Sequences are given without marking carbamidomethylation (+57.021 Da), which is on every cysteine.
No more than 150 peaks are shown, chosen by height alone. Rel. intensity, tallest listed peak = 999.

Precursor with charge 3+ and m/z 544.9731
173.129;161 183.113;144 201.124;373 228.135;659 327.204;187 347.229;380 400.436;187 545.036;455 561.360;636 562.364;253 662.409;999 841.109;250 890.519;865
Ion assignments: 173.129 (internal VT-CO) | 183.113 (internal VT-H2O) | 201.124 (internal VT) | 228.135 (b(2)) | 327.204 (b(3)) | 347.229 (y(3)) | 561.360 (y(5)) | 562.364 (y(5) isotope) | 662.409 (y(6)) | 890.519 (y(8))
Likeliest peptide: INVTDSLDLTTLSIK, 90%
Modified residues: none
Monoisotopic mass: 1631.8982 Da
Precursor error: -0.4 ppm
Intensity explained: 84%
Backbone bonds with an ion: 6 of 14
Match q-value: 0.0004
Residues whose order the peaks leave open: I1-N2, T4-L7, D8-L9, T11-L12, S13-K15

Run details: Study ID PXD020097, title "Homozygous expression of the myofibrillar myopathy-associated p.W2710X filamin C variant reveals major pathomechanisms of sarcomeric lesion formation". The sample was taken from Mus musculus. Recorded for this sample: material: soleus muscle fiber sarcoplasm, laser-microdissected; extract: tryptic digest. The sample was digested using trypsin. Acquired on Q Exactive.